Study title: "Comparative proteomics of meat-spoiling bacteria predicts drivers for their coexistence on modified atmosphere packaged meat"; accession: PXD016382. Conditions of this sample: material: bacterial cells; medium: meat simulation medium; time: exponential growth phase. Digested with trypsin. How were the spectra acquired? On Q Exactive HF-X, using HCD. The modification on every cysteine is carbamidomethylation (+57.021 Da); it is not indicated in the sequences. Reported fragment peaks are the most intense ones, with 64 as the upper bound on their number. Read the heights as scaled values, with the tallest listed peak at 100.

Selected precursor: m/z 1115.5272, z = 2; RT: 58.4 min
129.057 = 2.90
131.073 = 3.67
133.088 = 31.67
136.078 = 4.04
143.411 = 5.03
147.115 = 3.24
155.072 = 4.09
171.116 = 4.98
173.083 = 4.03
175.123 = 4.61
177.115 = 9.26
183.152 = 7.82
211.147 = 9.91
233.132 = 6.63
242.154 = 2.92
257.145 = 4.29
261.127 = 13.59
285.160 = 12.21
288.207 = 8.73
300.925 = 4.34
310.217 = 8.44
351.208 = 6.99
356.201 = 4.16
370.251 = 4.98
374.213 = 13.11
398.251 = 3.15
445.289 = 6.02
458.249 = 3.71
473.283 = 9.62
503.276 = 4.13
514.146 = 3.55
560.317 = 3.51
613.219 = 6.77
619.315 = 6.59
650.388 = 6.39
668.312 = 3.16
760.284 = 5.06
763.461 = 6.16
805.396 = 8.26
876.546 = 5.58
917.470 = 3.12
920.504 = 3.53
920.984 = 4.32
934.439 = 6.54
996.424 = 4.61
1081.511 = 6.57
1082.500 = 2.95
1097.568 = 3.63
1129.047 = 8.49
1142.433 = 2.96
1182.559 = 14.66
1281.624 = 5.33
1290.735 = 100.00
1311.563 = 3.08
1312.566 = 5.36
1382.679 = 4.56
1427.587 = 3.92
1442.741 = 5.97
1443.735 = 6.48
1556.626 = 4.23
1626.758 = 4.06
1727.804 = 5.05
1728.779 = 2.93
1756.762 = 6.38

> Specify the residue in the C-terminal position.
Arginine, symbol R.

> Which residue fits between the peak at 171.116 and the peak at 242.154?
The spacing of 71.038 matches alanine (A), whose residue mass is 71.037.

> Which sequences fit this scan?
VAANFTDETVTFEWSEDIR
Probability correct: 0.90
Other possibilities: none found

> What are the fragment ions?
b(2)+ 171.116 | y(1)+ 175.123 | b(3)+ 242.154 | y(2)+ 288.207 | b(4)+ 356.201 | y(5)+ 619.315 | y(6)+ 805.396 | y(7)+ 934.439 | y(8)+ 1081.511 | y(9)+ 1182.559 | y(10)+ 1281.624 | y(11)+ 1382.679 | y(13)+ 1626.758 | y(14)+ 1727.804